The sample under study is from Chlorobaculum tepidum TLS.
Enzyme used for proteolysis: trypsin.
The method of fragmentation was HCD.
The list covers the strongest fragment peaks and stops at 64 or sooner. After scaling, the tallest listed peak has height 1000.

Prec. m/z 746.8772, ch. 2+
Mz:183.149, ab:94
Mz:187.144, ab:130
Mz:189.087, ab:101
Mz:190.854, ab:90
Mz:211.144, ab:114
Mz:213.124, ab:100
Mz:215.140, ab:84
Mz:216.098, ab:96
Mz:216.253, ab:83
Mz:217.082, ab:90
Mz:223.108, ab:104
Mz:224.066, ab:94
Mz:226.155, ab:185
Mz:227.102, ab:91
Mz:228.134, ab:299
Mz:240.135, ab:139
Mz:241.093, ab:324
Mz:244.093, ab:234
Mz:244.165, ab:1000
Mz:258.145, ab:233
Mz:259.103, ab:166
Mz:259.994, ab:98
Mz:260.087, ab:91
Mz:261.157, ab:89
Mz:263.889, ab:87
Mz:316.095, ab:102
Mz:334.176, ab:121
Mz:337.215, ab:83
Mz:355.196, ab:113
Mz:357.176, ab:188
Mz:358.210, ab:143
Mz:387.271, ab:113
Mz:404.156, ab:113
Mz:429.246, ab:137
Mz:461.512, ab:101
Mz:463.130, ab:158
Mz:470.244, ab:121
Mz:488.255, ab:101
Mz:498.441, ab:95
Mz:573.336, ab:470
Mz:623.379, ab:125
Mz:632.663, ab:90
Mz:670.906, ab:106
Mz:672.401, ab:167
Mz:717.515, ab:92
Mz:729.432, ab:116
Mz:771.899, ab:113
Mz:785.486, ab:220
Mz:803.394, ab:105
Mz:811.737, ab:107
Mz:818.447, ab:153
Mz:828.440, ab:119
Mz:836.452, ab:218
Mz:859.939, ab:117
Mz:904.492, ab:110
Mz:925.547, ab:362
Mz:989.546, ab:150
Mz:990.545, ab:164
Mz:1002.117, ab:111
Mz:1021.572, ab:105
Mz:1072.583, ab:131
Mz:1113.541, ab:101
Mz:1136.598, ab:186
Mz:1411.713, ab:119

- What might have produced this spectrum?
  LNEM(+15.99)GM(+15.99)LVGEIVR
Confidence: 99%

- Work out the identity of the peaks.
  228.134 [b2], 357.176 [b3], 387.271 [y3], 573.336 [y5], 672.401 [y6], 785.486 [y7], 925.547 [y9-CH4SO], 989.546 [y9], 990.545 [y9 iso1], 1072.583 [y10-CH4SO]

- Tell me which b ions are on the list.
  b2 and b3.

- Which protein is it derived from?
  Ferrous iron transport protein A (feoA-1, Q8KBP2), residues 27 to 39.